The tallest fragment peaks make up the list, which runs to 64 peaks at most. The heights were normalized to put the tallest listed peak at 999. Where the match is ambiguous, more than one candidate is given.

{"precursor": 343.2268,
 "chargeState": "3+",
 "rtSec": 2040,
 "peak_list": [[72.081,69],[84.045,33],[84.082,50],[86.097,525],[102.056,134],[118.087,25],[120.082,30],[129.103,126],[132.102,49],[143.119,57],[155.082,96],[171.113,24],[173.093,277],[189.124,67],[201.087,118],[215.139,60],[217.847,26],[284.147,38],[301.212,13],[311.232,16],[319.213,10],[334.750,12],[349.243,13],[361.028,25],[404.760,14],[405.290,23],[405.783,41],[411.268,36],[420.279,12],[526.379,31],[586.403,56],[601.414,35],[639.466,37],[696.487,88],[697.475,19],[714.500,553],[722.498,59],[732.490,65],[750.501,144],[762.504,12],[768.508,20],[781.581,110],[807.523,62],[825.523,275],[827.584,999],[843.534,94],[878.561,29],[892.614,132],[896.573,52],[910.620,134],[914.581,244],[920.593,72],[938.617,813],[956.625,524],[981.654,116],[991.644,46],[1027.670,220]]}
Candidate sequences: {"AEIKRKLGI": "99%"}
PTMs: none
Mass error: +3.5 ppm
Cleavages seen: 6 of 8
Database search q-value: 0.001
Protein match: Tumor protein D52 (TPD52, P55327)
Species: Homo sapiens
Neutral mass: 1026.659 Da
Labelled peaks: 84.045 -> immonium E-18, 84.082 -> immonium K-17, 86.097 -> immonium L/I, 102.056 -> immonium E, 132.102 -> y(1), 171.113 -> y(2)-18, 173.093 -> a(2), 189.124 -> y(2), 201.087 -> b(2), 349.243 -> y(6)-17^2, 405.783 -> y(7)-17^2, 411.268 -> b(7)-18^2, 420.279 -> b(7)^2, 586.403 -> y(5), 697.475 -> y(6)-17, 714.500 -> y(6), 827.584 -> y(7), 878.561 -> b(8)-18, 896.573 -> b(8), 938.617 -> y(8)-18, 956.625 -> y(8), 1027.670 -> p

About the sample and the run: The sample derives from Homo sapiens. Sample conditions: extract: MHC class I immunoprecipitated peptides. There was no protease digestion in this experiment. Analysis was carried out on orbitrap.